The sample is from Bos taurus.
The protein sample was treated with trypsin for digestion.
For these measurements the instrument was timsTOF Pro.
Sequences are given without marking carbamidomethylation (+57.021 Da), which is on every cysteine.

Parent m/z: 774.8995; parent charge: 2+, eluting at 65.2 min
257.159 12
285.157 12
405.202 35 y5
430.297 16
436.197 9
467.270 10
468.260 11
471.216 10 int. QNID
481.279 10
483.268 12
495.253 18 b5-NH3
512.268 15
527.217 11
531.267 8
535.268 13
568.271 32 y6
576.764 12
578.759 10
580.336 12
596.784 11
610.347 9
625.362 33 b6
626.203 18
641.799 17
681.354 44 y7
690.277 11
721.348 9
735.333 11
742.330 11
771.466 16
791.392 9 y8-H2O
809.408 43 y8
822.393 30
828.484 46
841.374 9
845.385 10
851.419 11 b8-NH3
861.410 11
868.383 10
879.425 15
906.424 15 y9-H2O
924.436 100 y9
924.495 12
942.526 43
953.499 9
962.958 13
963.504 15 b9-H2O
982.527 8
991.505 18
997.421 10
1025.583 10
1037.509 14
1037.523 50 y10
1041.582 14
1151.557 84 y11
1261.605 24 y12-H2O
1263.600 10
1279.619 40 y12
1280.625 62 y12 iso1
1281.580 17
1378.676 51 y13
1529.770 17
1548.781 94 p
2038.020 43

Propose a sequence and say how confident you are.
GLVQNIDQLYSGGGK
Match confidence: 99%

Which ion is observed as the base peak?
m/z 924.436 is due to y9, that is, the last 9 residues (DQLYSGGGK), charge 1+.

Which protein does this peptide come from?
A disintegrin and metalloproteinase with thrombospondin motifs 5 (ADAMTS5, F1MRZ2), residues 74 to 88.

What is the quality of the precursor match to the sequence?
The calculated value is m/z 774.9045, and the resulting error is -6.4 ppm.

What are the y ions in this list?
y5, y6, y7, y8, y9, y10, y11, y12 and y13.